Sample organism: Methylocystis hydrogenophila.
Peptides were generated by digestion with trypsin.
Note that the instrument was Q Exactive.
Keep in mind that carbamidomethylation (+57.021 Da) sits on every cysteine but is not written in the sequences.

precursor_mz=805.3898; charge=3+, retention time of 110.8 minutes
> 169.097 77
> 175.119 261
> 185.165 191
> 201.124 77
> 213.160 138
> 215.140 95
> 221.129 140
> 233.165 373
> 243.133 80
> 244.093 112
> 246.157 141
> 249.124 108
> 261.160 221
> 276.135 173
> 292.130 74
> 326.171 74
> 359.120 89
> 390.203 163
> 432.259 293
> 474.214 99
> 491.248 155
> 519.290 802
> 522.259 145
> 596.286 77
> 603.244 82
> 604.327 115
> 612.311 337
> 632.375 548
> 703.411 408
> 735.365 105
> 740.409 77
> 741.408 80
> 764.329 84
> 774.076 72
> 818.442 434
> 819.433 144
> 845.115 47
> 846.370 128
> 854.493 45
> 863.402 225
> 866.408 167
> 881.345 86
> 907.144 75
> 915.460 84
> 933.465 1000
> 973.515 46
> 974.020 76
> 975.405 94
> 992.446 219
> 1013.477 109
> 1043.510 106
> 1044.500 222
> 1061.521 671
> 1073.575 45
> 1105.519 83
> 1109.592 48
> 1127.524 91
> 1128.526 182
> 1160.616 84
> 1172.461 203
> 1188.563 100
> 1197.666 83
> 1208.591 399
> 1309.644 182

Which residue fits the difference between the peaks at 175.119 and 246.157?
Gap: 71.038 | Match: alanine (A) | Residue mass: 71.037

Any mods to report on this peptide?
None.

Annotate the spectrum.
175.119 is y1 | 246.157 is y2 | 432.259 is y4 | 519.290 is y5 | 632.375 is y6 | 703.411 is y7 | 818.442 is y8 | 933.465 is y9 | 1061.521 is y10 | 1208.591 is y11 | 1309.644 is y12 | 261.160 is b2 | 390.203 is b3 | 764.329 is b6 | 863.402 is b7 | 992.446 is b8 | 1105.519 is b9 | 915.460 is y9-H2O | 1043.510 is y10-H2O | 1044.500 is y10-NH3 | 522.259 is y10-H2O²⁺ | 596.286 is y11-NH3²⁺ | 846.370 is b7-NH3 | 975.405 is b8-NH3 | 1188.563 is b10-H2O | 233.165 is a2 | 201.124 is internal LS | 215.140 is internal LT | 221.129 is internal TF-CO | 243.133 is internal EL | 244.093 is internal EN | 249.124 is internal TF | 276.135 is internal FQ | 359.120 is internal QDD | 491.248 is internal ELTF

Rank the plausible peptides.
LFEMENVELTFQDDALSSVAR (99%)

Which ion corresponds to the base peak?
m/z 933.465 is identified as y9, representing the last 9 residues (DDALSSVAR), charge 1+.

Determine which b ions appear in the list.
b2, b3, b6, b7, b8 and b9.

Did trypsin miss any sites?
The peptide contains none.